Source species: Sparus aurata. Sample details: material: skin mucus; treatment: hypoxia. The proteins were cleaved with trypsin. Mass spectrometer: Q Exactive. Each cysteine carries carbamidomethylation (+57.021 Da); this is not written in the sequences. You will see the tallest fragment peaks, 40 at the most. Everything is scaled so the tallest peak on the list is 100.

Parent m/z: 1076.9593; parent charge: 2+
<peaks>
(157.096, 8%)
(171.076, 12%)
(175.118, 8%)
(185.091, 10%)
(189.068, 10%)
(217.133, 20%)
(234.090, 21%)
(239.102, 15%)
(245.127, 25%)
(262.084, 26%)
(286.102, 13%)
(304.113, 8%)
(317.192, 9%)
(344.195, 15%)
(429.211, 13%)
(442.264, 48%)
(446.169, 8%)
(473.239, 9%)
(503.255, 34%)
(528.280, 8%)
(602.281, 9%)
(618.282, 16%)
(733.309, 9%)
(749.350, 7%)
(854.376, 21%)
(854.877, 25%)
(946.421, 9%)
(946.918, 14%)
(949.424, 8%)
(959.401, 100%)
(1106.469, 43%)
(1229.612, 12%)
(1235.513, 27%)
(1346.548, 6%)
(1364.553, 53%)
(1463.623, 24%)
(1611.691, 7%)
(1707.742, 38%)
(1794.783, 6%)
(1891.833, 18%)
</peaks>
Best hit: CTPSPFVEEFPEDDGEAAR
Confidence in the match: high, 99%
Lower-ranked matches: none found
Modified residues: only the fixed ones; Elemental formula: C92H133N23O35S; Calculated monoisotopic mass: 2151.9055 Da; Precursor error: -0.7 ppm; Intensity explained: 83%; Bonds covered: 13 of 18; Protein match: Glutamate--cysteine ligase (GCLC, A0A671YMG1); Species: Sparus aurata; Observed mass: 2151.904 Da
Peaks accounted for:
| m/z | ion |
|---|---|
| 157.096 | PS-CO internal |
| 175.118 | y1 |
| 185.091 | PS internal |
| 217.133 | PF-CO internal |
| 234.090 | a2 |
| 245.127 | PF internal |
| 262.084 | b2 |
| 317.192 | y3 |
| 344.195 | PFV internal |
| 429.211 | y4-NH3 |
| 446.169 | b4 |
| 473.239 | PFVE internal |
| 503.255 | y5 |
| 528.280 | PSPFV internal |
| 602.281 | PFVEE internal |
| 618.282 | y6 |
| 733.309 | y7 |
| 749.350 | PFVEEF internal |
| 854.376 | y15 2+ |
| 854.877 | y15 2+ isotope |
| 946.421 | y17 2+ |
| 946.918 | y17 2+ isotope |
| 959.401 | y9 |
| 1106.469 | y10 |
| 1235.513 | y11 |
| 1346.548 | y12-H2O |
| 1364.553 | y12 |
| 1463.623 | y13 |
| 1707.742 | y15 |
| 1794.783 | y16 |
| 1891.833 | y17 |